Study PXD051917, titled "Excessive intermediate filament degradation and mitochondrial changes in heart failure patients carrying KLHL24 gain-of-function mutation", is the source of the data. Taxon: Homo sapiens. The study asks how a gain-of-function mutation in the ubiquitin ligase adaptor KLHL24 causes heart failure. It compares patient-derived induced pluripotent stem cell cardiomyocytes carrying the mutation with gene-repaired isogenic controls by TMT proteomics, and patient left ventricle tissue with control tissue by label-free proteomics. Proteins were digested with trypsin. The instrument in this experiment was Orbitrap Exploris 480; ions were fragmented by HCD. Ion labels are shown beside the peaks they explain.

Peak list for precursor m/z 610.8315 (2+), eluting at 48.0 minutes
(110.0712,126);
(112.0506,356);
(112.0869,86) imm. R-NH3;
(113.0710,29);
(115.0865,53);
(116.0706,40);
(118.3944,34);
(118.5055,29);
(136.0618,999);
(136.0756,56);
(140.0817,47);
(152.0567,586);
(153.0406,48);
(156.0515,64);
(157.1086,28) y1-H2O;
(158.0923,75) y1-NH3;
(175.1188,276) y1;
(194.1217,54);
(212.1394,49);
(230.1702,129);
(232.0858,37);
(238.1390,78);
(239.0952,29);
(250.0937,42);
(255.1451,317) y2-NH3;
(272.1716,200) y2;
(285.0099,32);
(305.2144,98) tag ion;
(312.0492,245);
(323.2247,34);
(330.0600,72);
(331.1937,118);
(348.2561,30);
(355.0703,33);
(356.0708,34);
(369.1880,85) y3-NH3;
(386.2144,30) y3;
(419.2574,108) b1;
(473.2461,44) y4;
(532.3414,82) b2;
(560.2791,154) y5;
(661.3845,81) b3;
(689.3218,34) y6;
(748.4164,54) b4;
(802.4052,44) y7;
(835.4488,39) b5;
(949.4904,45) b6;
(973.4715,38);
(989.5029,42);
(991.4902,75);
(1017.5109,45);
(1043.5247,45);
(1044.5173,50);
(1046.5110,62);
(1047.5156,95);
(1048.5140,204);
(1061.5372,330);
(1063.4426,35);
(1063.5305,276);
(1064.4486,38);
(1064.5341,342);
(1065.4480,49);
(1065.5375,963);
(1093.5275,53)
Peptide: [TMTpro]-NLESSNPR
Reliability: confident
Modified residues: a TMTpro tag on the N-terminus
Formula: C44[13C]7H86N14[15N]2O18
Calculated monoisotopic mass: 1219.6482 Da
Backbone bonds with an ion: 7 of 7
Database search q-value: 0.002
From protein: Laminin subunit gamma-1 (LAMC1, P11047)
Location: 483-490
Taxon: Homo sapiens
Peptide ends: one end was not made by the enzyme